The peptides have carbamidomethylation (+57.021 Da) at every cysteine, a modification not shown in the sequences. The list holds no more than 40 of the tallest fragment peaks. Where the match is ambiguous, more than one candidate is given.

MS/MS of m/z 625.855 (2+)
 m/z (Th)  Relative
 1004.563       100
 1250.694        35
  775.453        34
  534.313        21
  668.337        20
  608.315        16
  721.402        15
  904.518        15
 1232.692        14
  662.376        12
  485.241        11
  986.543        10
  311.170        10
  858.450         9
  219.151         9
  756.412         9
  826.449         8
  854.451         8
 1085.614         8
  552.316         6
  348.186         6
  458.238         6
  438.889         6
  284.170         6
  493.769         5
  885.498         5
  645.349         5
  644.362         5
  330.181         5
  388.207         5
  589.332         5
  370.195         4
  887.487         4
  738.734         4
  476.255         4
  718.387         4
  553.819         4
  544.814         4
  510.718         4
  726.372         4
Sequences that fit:
  FVTQIQHIHK [99%]
Modified residues: none; Molecular formula: C58H91N17O14; Calculated monoisotopic mass: 1249.6931 Da; Bonds covered: 8 of 9; Observed mass: 1249.695 Da; Stretches of unproven order: H9-K10
Matched peaks: a2 (219.151); y2 (284.170); b3-18 (330.181); b3 (348.186); int. HIH (388.207); b4-18 (458.238); b4 (476.255); y4 (534.313); y9^2+ (552.316); b5 (589.332); y5-17 (645.349); y5 (662.376); y6 (775.453); a7 (826.449); b7 (854.451); y8-18 (986.543); y8 (1004.563); y9-18 (1085.614); precursor (1250.694)

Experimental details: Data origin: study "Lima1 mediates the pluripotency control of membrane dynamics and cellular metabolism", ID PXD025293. Material from Mus musculus was analysed. Sample conditions: treatment: proximity-dependent biotinylation of Lima1 interactors; extract: anti-biotin antibody enrichment of biotinylated peptides. The proteins underwent trypsin digestion. The data come from timsTOF Pro. The peak lists were processed by MaxQuant, which moves fragments of known charge to their 1+ m/z.